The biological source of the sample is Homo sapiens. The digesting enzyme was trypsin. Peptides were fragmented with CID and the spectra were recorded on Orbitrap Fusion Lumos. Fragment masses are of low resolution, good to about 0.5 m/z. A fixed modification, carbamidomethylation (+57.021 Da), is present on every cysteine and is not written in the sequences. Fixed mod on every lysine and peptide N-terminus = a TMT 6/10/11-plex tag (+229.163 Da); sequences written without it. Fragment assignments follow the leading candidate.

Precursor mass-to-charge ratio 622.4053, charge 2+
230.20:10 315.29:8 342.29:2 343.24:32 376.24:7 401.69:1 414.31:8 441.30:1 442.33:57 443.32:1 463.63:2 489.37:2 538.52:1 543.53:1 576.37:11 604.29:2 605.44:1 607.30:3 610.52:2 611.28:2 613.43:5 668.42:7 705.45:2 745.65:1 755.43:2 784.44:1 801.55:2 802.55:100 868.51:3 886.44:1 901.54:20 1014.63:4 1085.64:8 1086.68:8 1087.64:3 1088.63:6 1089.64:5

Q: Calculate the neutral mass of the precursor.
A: 1242.796 Da, which is the difference m/z − 1.00728 multiplied by 2.

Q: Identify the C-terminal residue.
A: Lysine (K)

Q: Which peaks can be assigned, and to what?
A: 376.24 is y1 +K, 489.37 is y2 +L, 576.37 is y3 +S, 705.45 is y4 +E, 802.55 is y5 +P, 901.54 is y6 +V, 343.24 is b1 +L, 442.33 is b2 +V, 668.42 is b4 +PE, 755.43 is b5 +S, 868.51 is b6 +L, 784.44 is y5-H2O, 315.29 is a1, 414.31 is a2, 613.43 is precursor-H2O++, 443.32 is b2 M+1

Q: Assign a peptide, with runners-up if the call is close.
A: LVPESLK
Assignment confidence: very strong, 99%
Runners-up: none

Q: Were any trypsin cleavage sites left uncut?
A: No missed cleavages.